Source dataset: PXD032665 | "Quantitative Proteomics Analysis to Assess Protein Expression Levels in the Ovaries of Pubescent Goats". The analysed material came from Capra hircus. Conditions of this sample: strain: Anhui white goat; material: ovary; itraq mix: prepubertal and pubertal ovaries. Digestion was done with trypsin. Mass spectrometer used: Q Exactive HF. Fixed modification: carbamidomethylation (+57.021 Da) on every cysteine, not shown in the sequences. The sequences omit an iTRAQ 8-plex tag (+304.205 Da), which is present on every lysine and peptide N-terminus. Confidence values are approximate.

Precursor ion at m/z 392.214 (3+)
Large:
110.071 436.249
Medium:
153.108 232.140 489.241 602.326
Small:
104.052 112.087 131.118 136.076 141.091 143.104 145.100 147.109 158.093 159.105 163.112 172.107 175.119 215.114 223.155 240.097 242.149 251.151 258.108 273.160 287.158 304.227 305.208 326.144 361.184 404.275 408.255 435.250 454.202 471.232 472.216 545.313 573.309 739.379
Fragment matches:
175.119	y1
232.140	y2
361.184	y3
489.241	y4
602.326	y5
739.379	y6
436.249	b1
573.309	b2
287.158	b2 2+
158.093	y1-NH3
215.114	y2-NH3
471.232	y4-H2O
472.216	y4-NH3
408.255	a1
545.313	a2
223.155	int. HL-CO
240.097	int. QE-H2O
242.149	int. LQ
251.151	int. HL
258.108	int. QE
104.052	M immonium
110.071	H immonium
112.087	R-NH3 immonium
Interpretation: MHLQEGR
How sure: 0.99
PTMs: only the fixed ones | Chemical formula: C42[13C]7H83N16[15N]O14S | Calculated mass: 1173.6231 Da | Backbone bonds with an ion: 6 of 6 | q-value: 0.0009 | Protein's organism: Capra hircus | Observed mass: 1173.620 Da